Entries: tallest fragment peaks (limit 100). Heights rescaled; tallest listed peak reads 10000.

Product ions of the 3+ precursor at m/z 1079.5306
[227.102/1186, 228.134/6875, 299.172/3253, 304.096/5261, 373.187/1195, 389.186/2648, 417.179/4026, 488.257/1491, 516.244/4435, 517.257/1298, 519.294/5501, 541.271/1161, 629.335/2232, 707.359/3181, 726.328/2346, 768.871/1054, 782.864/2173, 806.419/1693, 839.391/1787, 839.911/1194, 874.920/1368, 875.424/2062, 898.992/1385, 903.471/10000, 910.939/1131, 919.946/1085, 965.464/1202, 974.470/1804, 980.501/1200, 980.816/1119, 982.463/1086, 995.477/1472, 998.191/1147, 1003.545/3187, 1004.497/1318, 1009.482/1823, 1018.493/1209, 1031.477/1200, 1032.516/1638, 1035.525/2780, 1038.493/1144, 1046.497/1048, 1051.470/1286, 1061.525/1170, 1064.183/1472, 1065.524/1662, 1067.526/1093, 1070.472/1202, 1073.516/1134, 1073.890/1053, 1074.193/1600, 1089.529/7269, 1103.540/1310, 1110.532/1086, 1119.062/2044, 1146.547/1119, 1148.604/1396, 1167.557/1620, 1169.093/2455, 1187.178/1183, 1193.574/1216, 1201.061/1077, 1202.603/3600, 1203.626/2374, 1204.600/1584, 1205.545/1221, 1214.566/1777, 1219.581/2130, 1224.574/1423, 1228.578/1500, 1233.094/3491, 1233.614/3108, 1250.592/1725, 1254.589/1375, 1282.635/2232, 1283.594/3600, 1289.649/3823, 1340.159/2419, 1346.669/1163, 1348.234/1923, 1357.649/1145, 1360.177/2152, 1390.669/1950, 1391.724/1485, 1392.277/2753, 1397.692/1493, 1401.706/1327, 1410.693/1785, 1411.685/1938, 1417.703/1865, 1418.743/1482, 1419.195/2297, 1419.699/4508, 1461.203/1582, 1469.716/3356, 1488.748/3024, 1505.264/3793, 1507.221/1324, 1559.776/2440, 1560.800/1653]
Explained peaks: 228.134 = b2; 299.172 = b3; 541.271 = b6-17; 806.419 = y7; 903.471 = y8; 1032.516 = y9; 1073.516 = precursor-18(3+); 1089.529 = y10; 1110.532 = y22-17(2+); 1119.062 = y22(2+); 1202.603 = y11; 1224.574 = y24-17(2+); 1233.094 = y24(2+); 1282.635 = y25(2+); 1289.649 = y12; 1340.159 = y26(2+); 1390.669 = y27(2+); 1410.693 = y28-17(2+); 1417.703 = y13; 1419.195 = y28(2+); 1419.699 = y28(2+) M+1; 1461.203 = y29-17(2+); 1469.716 = y29(2+); 1488.748 = y14; 1559.776 = y15
Potential peptides:
1) NLATGTDVEVGEAVGIIAAQSIGEPGTQLTMR, carrying a calcium ion in place of two protons (+37.947 Da) at an undetermined site - probable, 90%
Taxon: Bacillus atrophaeus
Observed mass: 3235.570 Da

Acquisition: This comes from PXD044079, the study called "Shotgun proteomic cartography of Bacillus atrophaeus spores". Organism: Bacillus atrophaeus ATCC 9372. Sample conditions: strain: ATCC 9372; material: spores; extract: SDS-PAGE single band, trypsin digest. Digested with trypsin. The mass spectrometer was Q Exactive HF.